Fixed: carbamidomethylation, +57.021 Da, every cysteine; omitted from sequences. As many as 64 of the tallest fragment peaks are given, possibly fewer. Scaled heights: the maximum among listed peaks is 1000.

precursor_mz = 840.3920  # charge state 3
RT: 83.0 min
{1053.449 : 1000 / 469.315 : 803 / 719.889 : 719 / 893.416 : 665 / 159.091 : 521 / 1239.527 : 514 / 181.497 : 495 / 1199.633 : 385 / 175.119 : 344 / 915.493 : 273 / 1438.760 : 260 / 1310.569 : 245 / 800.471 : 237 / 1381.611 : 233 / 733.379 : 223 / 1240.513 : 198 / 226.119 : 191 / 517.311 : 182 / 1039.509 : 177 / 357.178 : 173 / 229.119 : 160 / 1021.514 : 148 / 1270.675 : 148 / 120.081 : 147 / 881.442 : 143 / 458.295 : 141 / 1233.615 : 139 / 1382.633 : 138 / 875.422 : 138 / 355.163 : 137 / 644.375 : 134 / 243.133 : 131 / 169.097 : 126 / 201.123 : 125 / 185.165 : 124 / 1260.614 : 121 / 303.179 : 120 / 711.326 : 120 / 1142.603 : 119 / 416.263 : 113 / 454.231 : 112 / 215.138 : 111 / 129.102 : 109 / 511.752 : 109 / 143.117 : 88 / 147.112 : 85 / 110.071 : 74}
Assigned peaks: 159.091 Imm-W; 175.119 y1; 201.123 int EV-CO; 215.138 a2; 226.119 int PQ; 229.119 int EV; 243.133 b2; 303.179 y2; 355.163 int PQE; 357.178 b3; 416.263 y3; 454.231 b4; 517.311 y4; 711.326 b6; 733.379 y6; 881.442 b8; 893.416 y7; 1039.509 b10; 1053.449 y8; 1239.527 y9; 1310.569 y10; 1381.611 y11
What it could be:
1) LENPQEVATGVAAWCCSETLQR, probability 99%
Mods: only the fixed ones; Molecular formula: C105H167N31O37S2; Calculated mass: 2518.1581 Da; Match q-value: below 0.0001; Organism: Toxoplasma gondii; Residues the ladder does not order: L1-E2, Q5-E6, V7-A8, T9-G10, S17-E18

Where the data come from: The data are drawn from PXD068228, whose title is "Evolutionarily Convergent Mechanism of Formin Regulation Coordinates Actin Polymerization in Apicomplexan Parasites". The analysed material came from Toxoplasma gondii ME49. Sample conditions: strain: ME49; extract: in-gel tryptic digest. Digestion was done with trypsin. Source instrument: Orbitrap Eclipse.